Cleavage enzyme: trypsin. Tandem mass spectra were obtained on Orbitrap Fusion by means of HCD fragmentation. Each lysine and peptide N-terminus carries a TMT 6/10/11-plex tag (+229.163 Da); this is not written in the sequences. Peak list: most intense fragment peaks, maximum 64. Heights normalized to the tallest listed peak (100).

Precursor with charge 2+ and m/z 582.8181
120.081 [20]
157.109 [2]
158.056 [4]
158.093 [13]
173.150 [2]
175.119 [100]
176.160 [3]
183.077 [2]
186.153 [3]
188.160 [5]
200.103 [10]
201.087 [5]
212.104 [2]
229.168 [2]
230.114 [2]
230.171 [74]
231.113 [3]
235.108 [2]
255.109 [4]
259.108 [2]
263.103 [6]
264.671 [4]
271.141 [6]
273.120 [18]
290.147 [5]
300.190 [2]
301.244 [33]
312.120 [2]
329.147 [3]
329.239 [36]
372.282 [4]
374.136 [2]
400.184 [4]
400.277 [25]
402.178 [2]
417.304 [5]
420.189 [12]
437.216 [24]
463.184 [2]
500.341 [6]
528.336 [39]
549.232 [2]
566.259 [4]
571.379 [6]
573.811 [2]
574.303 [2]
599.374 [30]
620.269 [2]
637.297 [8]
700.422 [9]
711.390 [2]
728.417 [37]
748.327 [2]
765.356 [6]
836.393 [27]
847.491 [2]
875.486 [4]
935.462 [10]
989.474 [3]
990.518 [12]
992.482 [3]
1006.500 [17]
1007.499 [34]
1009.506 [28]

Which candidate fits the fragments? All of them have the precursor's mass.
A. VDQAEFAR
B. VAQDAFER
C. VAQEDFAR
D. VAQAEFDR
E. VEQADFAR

VAQAEFDR, choice D. Tally of matched b and y ions: 4 for A, 8 for B, 8 for C, 14 for D and 5 for E.

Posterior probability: 90%
Matched peaks:
120.081 → Imm-F
157.109 → y1-H2O
158.093 → y1-NH3
175.119 → y1
183.077 → int(AE-H2O)
200.103 → int(AQ)
201.087 → int(AE)
230.171 → cleaved tag
235.108 → int(FD-CO)
263.103 → int(FD)
271.141 → int(AQA)
273.120 → y2-NH3
290.147 → y2
301.244 → a1
329.147 → int(QAE)
329.239 → b1
372.282 → a2
400.184 → int(AQAE)
400.277 → b2
420.189 → y3-NH3
437.216 → y3
463.184 → int(AEFD)
500.341 → a3
528.336 → b3
549.232 → y4-NH3
566.259 → y4
571.379 → a4
573.811 → prec-H2O 2+
574.303 → prec-NH3 2+
599.374 → b4
620.269 → y5-NH3
637.297 → y5
700.422 → a5
711.390 → b5-NH3
728.417 → b5
748.327 → y6-NH3
765.356 → y6
836.393 → y7
847.491 → a6
875.486 → b6
990.518 → b7